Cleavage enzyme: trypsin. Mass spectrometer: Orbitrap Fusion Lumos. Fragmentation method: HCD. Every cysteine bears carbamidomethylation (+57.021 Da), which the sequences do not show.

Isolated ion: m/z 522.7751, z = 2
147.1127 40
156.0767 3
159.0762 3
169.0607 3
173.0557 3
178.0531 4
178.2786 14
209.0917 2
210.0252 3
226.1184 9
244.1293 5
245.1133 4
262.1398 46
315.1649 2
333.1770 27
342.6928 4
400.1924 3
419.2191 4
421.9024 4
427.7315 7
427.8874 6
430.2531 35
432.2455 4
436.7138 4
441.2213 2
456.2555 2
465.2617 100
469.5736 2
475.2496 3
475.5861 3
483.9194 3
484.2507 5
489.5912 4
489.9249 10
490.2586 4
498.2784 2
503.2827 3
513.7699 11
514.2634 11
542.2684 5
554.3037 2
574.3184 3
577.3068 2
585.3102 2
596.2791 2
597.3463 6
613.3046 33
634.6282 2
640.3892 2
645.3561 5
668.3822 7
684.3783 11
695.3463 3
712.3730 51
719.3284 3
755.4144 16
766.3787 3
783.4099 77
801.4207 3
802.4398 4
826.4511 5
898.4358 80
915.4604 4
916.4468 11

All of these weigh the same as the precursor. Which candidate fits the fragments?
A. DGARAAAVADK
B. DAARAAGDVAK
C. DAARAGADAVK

A fits best. The b and y ion matches total 15 for A, 5 for B and 8 for C.

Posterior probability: 99%
Identified fragments:
465.2617,y10^2+
898.4358,b10
783.4099,b9
712.3730,b8
262.1398,y2
147.1127,y1
613.3046,b7
333.1770,y3
755.4144,a9
684.3783,a8
514.2634,p-NH3^2+
513.7699,p-H2O^2+
244.1293,y2-H2O
542.2684,b6
645.3561,y7
245.1133,y2-NH3
432.2455,y4
400.1924,b4
173.0557,b2
503.2827,y5
766.3787,b9-NH3
574.3184,y6
695.3463,b8-NH3
456.2555,y10-H2O^2+
585.3102,a7
315.1649,y3-H2O
596.2791,b7-NH3